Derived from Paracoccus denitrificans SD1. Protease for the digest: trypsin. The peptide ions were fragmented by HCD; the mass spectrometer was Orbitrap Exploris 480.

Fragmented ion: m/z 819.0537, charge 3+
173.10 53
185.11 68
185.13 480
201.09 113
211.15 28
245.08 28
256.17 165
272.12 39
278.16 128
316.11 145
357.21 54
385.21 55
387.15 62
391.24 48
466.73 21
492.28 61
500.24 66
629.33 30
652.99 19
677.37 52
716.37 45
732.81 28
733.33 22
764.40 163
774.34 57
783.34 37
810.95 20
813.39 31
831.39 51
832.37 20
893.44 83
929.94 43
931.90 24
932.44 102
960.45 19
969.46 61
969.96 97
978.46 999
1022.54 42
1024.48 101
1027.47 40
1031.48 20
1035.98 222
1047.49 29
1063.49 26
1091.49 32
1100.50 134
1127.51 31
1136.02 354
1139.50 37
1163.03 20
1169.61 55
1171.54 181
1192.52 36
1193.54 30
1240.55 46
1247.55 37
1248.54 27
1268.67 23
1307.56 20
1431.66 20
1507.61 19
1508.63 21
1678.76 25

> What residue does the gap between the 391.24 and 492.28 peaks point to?
The two peaks differ by 101.04; this matches threonine (T), residue mass 101.05.

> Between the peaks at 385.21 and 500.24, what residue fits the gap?
The residue mass of aspartate (D) is 115.03, which matches the gap of 115.03.

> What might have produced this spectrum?
LAAEDPSFRVETDMESGQTIMK
Conf.: 99%

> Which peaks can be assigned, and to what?
y17^2: 978.46
y20^2: 1136.02
y18^2: 1035.98
y21^2: 1171.54
y7: 764.40
AED internal: 316.11
y19^2: 1100.50
y9: 1024.48
y17-17^2: 969.96
y8: 893.44
b5: 500.24
AAED internal: 387.15
y17-18^2: 969.46
y4: 492.28
b4: 385.21
a4: 357.21
y6: 677.37
b8: 831.39
y3: 391.24
y11: 1240.55
PSFRVE internal: 716.37
y16^2: 929.94
y18-17^2: 1027.47
AAE internal: 272.12
y10: 1139.50
y19-18^2: 1091.49
y20-17^2: 1127.51
b13: 1431.66
y21-17^2: 1163.03

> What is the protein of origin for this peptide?
Elongation factor G (fusA, A1B023), residues 446 to 467.

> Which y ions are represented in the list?
y3, y4, y6, y7, y8, y9, y10, y11, y16, y17, y18, y19, y20 and y21.

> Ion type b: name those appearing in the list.
b4, b5, b8 and b13.